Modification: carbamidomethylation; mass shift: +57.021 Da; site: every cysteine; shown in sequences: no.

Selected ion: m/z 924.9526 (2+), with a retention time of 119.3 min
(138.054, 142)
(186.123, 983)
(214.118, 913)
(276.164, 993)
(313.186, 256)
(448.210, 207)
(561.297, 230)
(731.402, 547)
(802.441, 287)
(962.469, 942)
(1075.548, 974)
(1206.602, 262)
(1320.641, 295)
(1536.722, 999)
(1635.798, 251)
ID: NVVSENMLCAGIIGDTR (99%)
Modifications: only the fixed ones | Elemental formula: C75H129N23O27S2 | Precursor error: +2.0 ppm | Matched intensity: 98% | Bonds covered: 11 of 16
Fragment annotation:
  276.16 y2
  448.21 y4
  561.30 y5
  731.40 y7
  802.44 y8
  962.47 y9
  1075.55 y10
  1206.60 y11
  1320.64 y12
  1536.72 y14
  1635.80 y15
  214.12 b2
  313.19 b3
  186.12 a2

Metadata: For digestion, trypsin was used. MS used: Q Exactive Plus.